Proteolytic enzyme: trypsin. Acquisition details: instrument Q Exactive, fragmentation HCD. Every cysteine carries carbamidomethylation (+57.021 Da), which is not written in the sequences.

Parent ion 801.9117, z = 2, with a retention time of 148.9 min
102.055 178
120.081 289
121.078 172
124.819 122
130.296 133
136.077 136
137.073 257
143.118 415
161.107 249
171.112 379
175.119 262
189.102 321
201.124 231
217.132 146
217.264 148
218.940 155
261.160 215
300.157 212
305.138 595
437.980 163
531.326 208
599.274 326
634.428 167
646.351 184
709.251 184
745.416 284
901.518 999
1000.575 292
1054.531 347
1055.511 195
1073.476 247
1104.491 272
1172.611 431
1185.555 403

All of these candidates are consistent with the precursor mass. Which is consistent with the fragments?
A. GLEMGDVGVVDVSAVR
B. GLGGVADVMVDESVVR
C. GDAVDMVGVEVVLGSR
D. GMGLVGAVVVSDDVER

Option: A; peptide: GLEMGDVGVVDVSAVR.

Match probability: 0.99
Annotation:
imm. E	102.055
a(2)	143.118
b(2)	171.112
y(1)	175.119
b(3)	300.157
y(5)	531.326
y(6)	646.351
y(7)	745.416
y(9)	901.518
y(10)	1000.575
y(12)	1172.611